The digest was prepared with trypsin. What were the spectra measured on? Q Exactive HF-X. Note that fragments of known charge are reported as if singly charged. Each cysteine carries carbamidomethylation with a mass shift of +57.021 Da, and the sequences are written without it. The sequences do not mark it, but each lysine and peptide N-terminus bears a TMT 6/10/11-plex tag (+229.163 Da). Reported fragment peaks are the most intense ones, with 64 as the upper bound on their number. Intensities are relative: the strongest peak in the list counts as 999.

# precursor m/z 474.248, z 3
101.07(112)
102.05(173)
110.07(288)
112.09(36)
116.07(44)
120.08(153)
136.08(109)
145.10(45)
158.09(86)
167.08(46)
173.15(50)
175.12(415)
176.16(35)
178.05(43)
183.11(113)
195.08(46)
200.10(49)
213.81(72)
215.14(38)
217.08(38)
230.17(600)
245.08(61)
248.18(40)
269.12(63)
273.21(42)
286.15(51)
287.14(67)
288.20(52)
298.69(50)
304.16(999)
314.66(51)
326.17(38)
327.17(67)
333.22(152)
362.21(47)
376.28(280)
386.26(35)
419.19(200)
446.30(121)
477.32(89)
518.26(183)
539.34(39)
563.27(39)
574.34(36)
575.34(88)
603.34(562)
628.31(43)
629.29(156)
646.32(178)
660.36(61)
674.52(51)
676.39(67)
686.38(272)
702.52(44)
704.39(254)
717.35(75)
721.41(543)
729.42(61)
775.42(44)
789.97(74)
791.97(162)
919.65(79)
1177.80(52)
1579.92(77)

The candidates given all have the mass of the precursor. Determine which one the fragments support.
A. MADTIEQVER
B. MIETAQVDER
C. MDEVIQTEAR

Choice B, MIETAQVDER. Matched b and y ions by option: 2 for A, 9 for B and 1 for C.

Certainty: very high, 99%
What each peak is: 101.07 (imm. Q), 102.05 (imm. E), 112.09 (imm. R-NH3), 158.09 (y1-NH3), 175.12 (y1), 200.10 (int. AQ), 217.08 (int. DE-CO), 230.17 (tag ion), 245.08 (int. DE), 286.15 (y2-H2O), 287.14 (y2-NH3), 304.16 (y2), 314.66 (y5-H2O++), 333.22 (a1), 419.19 (y3), 446.30 (a2), 518.26 (y4), 575.34 (a3), 603.34 (b3), 628.31 (y5-H2O), 629.29 (y5-NH3), 646.32 (y5), 676.39 (a4), 686.38 (b4-H2O), 704.39 (b4), 717.35 (y6), 775.42 (b5)